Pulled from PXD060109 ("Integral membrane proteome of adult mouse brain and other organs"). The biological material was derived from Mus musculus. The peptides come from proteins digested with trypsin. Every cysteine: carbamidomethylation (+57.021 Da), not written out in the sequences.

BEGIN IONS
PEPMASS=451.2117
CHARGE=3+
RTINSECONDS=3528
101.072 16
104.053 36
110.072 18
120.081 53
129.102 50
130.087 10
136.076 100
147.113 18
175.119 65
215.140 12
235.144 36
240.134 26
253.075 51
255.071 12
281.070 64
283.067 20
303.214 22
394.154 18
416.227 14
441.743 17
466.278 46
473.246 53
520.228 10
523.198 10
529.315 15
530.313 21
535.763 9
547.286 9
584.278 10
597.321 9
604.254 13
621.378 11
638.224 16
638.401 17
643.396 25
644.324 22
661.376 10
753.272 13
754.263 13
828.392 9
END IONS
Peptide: KCWEFQPSNR (0.90)
Molecular formula: C59H86N18O17S | Explained intensity: 21% | Backbone bonds with an ion: 3 of 9 | Protein: Tyrosine-protein kinase JAK1 (Jak1, P52332) | Residues: 1129-1138 | Protein's organism: Mus musculus
Explained peaks: 101.072 = Imm-Q; 120.081 = Imm-F; 175.119 = y1; 473.246 = y4; 584.278 = y5-NH3; 604.254 = b4